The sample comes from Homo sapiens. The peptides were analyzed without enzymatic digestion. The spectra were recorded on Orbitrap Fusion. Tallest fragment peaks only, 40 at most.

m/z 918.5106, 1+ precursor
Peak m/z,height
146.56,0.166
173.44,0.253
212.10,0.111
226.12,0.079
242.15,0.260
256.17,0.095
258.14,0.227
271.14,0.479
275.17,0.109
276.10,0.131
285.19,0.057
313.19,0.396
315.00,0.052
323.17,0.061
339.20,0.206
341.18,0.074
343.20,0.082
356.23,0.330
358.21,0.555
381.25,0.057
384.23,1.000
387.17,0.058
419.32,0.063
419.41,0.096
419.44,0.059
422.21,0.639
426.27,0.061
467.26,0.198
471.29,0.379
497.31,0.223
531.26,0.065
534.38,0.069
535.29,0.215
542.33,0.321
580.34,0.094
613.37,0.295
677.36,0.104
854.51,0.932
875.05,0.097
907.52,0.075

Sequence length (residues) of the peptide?
Its length is 9 residues.

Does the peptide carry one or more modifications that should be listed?
Yes; oxidation on M7.

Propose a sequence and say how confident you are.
{"GAIAAIM[Oxidation]QK": "secure, 99%"}

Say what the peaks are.
275.17: y2, 422.21: y3, 535.29: y4, 677.36: y6, 242.15: b3, 313.19: b4, 384.23: b5, 497.31: b6, 358.21: y3-CH4SO, 471.29: y4-CH4SO, 542.33: y5-CH4SO, 613.37: y6-CH4SO, 580.34: b7-CH4SO, 285.19: a4, 356.23: a5, 854.51: precursor-CH4SO, 256.17: internal AIA

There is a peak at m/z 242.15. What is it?
The peak at m/z 242.15 is the ion b3, which here means the first 3 residues (GAI), charge 1+.

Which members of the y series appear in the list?
y2, y3, y4 and y6.

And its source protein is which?
Replication protein A 70 kDa DNA-binding subunit (RPA1, P27694), residues 8 to 16.

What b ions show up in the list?
b3, b4, b5 and b6.